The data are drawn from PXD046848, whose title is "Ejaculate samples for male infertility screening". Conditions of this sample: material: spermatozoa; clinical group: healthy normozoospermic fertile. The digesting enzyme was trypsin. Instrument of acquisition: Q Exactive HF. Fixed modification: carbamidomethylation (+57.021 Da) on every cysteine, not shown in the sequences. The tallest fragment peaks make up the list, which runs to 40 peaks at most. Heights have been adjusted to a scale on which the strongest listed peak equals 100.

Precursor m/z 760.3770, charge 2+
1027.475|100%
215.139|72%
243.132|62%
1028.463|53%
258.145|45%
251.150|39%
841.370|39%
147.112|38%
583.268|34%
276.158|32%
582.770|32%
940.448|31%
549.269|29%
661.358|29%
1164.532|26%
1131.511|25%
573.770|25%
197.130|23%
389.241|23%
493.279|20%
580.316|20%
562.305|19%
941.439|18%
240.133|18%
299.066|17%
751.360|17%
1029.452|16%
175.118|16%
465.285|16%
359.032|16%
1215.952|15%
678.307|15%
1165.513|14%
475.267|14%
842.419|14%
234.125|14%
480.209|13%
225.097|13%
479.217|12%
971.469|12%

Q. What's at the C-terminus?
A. The residue is lysine (K).

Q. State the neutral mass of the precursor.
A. The m/z less the proton mass (1.00728), all multiplied by 2, is 1518.739 Da.

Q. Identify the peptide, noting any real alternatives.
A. EILHSVYECIEK
Confidence: 0.99

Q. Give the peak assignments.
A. 147.11 = y1, 276.16 = y2, 389.24 = y3, 549.27 = y4, 678.31 = y5, 841.37 = y6, 940.45 = y7, 1027.48 = y8, 1164.53 = y9, 582.77 = y9 2+, 243.13 = b2, 493.28 = b4, 580.32 = b5, 971.47 = b8, 1131.51 = b9, 258.15 = y2-H2O, 573.77 = y9-H2O 2+, 475.27 = b4-H2O, 562.31 = b5-H2O, 661.36 = b6-H2O, 215.14 = a2, 465.29 = a4, 751.36 = parent-H2O 2+, 225.10 = int HS, 251.15 = int LH, 583.27 = y9 2+ isotope

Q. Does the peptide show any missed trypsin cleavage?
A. Zero missed sites.

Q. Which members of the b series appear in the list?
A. b2, b4, b5, b8 and b9.

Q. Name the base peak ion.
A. The peak at m/z 1027.475 is assigned to y8, which represents the last 8 residues (SVYECIEK), charge 1+.